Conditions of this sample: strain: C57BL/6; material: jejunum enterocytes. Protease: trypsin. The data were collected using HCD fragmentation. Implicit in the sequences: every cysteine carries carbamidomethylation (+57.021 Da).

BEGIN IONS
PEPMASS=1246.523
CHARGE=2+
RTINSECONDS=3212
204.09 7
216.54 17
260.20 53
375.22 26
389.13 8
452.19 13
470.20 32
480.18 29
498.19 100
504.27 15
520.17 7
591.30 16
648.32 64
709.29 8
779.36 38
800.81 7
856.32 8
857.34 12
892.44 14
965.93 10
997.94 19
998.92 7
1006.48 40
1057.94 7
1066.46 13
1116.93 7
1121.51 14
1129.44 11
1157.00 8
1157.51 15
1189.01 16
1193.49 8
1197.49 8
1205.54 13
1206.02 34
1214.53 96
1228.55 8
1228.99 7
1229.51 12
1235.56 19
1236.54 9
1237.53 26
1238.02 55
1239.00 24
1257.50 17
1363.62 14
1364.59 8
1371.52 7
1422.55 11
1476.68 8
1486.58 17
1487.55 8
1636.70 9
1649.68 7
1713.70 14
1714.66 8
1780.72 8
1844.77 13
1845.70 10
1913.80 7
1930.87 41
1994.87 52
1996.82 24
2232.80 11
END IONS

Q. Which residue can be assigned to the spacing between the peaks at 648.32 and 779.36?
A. The gap amounts to 131.04; the matching residue is methionine (M) at residue mass 131.04.

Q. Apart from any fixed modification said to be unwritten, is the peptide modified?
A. Affirmative: oxidation on M8.

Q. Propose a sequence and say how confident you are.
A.
1. DGTSHPNM[Oxidation]CLQNDNLMGSEDLK: 0.99

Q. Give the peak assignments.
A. 260.20 -> y_2, 375.22 -> y_3, 389.13 -> internal GSED, 470.20 -> a_5, 480.18 -> b_5-H2O, 498.19 -> b_5, 504.27 -> y_4, 591.30 -> y_5, 648.32 -> y_6, 709.29 -> b_7, 779.36 -> y_7, 800.81 -> b_14²⁺, 856.32 -> b_8, 857.34 -> b_15²⁺, 892.44 -> y_8, 997.94 -> y_17²⁺, 1006.48 -> y_9, 1057.94 -> y_18-NH3²⁺, 1066.46 -> y_18²⁺, 1116.93 -> b_20²⁺, 1121.51 -> y_10, 1129.44 -> b_10, 1157.00 -> y_21-CH4SO²⁺, 1157.51 -> y_21-CH4SO²⁺ 13C, 1189.01 -> y_21²⁺, 1193.49 -> b_11-CH4SO, 1214.53 -> prec-CH4SO²⁺, 1235.56 -> y_11, 1237.53 -> prec-H2O²⁺, 1238.02 -> prec-NH3²⁺, 1257.50 -> b_11, 1363.62 -> y_12, 1371.52 -> b_12, 1476.68 -> y_13, 1486.58 -> b_13, 1636.70 -> y_14, 1713.70 -> b_15, 1930.87 -> y_17-CH4SO, 1994.87 -> y_17

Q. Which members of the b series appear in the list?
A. b5, b7, b8, b10, b11, b12, b13, b14, b15 and b20.

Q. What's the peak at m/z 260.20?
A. Peak m/z 260.20 -> y_2: the last 2 residues (LK), charge 1+.

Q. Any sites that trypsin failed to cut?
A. The peptide contains none.